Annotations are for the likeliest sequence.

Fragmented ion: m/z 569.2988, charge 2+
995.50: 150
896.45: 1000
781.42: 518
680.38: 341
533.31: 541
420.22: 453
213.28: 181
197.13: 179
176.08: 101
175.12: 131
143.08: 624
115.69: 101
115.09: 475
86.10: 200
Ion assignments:
y1	175.12
y4	420.22
y5	533.31
y6	680.38
y7	781.42
y8	896.45
y9	995.50
b2	143.08
a2	115.09
imm L/I	86.10
Rank 1: AAVDTFLSSAR
Reliability: very strong, 99%
Alternatives: n/a
Modifications: none; Mass error: +0.4 ppm; Cleavages seen: 7 of 10; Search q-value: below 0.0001; Neutral mass: 1136.583 Da; Order taken from the database: S8-A10

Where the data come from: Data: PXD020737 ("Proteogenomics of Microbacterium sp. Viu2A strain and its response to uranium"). Sampled organism(s): Microbacterium sp. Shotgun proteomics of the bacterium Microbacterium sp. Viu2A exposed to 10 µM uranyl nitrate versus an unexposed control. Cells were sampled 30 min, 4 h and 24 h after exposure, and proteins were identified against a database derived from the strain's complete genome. Experimental condition: strain: Viu2A. Digestion was done with trypsin. Instrument | Q Exactive HF.